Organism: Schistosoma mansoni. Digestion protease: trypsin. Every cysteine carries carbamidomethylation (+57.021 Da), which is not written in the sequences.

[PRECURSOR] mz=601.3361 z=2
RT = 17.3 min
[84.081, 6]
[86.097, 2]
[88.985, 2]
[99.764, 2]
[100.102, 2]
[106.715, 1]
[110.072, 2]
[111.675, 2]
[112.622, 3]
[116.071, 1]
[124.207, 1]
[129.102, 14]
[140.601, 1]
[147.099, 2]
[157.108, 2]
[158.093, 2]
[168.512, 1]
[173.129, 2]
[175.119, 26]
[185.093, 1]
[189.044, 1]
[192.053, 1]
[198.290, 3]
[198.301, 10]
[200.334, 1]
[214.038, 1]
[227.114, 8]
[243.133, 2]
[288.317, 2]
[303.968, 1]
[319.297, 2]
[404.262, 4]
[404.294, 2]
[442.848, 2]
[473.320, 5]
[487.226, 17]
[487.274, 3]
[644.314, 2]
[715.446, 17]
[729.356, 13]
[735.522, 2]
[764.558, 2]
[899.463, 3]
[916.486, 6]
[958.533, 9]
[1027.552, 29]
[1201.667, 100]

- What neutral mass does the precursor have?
  Mass (neutral) 1200.658 Da, computed as (m/z − 1.00728) × 2.

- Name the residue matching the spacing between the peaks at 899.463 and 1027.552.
  The spacing of 128.089 matches lysine (K), whose residue mass is 128.095.

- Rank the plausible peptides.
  {"SRQDIEVAKR": "99%"}

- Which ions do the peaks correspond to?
  175.119,y1
473.320,y4
715.446,y6
958.533,y8
487.226,b4
729.356,b6
899.463,b8
1027.552,b9
157.108,y1-H2O
158.093,y1-NH3
227.114,b2-NH3
1201.667,parent
243.133,internal IE
84.081,Imm-K-NH3
86.097,Imm-L/I

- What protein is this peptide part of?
  Paramyosin (A0A3Q0KFC9), residues 1054 to 1063 (not unique: other genes encoding it, 1).

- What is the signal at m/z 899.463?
  You are looking at b8 at m/z 899.463, which corresponds to the first 8 residues (SRQDIEVA), charge 1+.

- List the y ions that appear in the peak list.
  y1, y4, y6 and y8.